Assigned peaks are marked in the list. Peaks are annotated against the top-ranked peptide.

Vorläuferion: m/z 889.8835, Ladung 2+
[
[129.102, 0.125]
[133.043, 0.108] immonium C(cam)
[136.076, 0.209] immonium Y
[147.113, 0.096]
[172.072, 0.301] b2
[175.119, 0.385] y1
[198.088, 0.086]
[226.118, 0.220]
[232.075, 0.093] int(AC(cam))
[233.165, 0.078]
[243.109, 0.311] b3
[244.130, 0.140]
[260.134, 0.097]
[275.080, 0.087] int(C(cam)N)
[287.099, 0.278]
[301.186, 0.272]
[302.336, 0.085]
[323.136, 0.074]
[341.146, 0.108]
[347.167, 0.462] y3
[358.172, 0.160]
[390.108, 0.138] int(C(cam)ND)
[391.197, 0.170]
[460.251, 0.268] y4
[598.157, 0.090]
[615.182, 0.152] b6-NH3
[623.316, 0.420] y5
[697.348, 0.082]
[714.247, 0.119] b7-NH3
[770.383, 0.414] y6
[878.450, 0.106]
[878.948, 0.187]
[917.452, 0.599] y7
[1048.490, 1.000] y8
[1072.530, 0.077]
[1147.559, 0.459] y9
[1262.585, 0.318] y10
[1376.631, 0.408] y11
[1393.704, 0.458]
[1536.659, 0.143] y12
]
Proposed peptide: GNAC(cam)NDVMFFYIGDR, probability 99%
Molecular formula: C77H111N21O24S2; Precursor error: -1.6 ppm; Share of listed intensity explained: 68%; Measured neutral mass: 1777.752 Da; Order taken from the database: G1-N2, G13-D14

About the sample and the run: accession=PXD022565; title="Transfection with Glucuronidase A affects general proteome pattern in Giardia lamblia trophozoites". The analysed material came from Giardia duodenalis assemblage B. Recorded for this sample: strain: WBC6; material: trophozoites; genotype: wild type (untransfected); medium: modified TYI-S-33. Proteolytic enzyme: trypsin. Run on Q Exactive HF, fragmented with HCD.